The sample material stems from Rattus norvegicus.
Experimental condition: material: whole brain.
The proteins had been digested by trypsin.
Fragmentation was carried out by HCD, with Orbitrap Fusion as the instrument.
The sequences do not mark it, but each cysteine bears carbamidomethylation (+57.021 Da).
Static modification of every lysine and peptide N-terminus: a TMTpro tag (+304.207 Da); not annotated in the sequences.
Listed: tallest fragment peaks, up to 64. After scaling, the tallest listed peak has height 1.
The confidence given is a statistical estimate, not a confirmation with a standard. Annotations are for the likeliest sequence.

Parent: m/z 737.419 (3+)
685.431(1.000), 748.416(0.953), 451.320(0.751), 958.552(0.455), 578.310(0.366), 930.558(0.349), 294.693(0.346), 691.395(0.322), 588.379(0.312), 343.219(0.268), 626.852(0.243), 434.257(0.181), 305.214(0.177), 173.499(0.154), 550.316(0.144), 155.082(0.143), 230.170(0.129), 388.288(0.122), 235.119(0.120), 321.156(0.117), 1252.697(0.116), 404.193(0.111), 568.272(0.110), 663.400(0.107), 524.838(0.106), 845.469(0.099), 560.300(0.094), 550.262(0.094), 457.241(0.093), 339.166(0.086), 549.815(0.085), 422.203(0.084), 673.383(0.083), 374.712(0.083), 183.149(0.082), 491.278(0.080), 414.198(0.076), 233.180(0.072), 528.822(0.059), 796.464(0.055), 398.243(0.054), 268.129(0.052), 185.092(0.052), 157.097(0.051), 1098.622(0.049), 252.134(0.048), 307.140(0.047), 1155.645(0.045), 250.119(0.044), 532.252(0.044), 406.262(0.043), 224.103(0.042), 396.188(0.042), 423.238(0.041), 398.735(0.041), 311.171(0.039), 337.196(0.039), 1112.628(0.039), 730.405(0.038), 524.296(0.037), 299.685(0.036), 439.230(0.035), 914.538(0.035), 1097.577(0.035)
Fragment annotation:
451.32: y(1) +K
588.38: y(2) +H
294.69: y(2)++
685.43: y(3) +P
343.22: y(3)++
914.54: y(5) +TQ
1098.62: y(7) +PS
549.82: y(7)++
1155.65: y(8) +G
1252.70: y(9) +P
626.85: y(9)++
434.26: b(1) +E
491.28: b(2) +G
578.31: b(3) +S
691.40: b(4) +L
748.42: b(5) +G
845.47: b(6) +P
958.55: b(7) +L
1112.63: b(9) +PG
796.46: y(4)-NH3
398.74: y(4)-NH3++
560.30: b(3)-H2O
673.38: b(4)-H2O
730.41: b(5)-H2O
406.26: a(1)
550.32: a(3)
663.40: a(4)
930.56: a(7)
155.08: internal GP
157.10: internal PS-CO
185.09: internal PS
235.12: internal PH
252.13: internal PGP
339.17: internal PGPS
414.20: internal PSTQ
568.27: internal PGPSTQ
305.21: tag ion
Likeliest peptide: EGSLGPLPGPSTQPHK
Chance of being right: 0.99
Explained intensity: 80%
From protein: Cadherin EGF LAG seven-pass G-type receptor 2 (Celsr2, Q9QYP2)
Position in protein: 2042-2057
Measured neutral mass: 2209.235 Da
Residues the ladder does not order: P10-S11, T12-Q13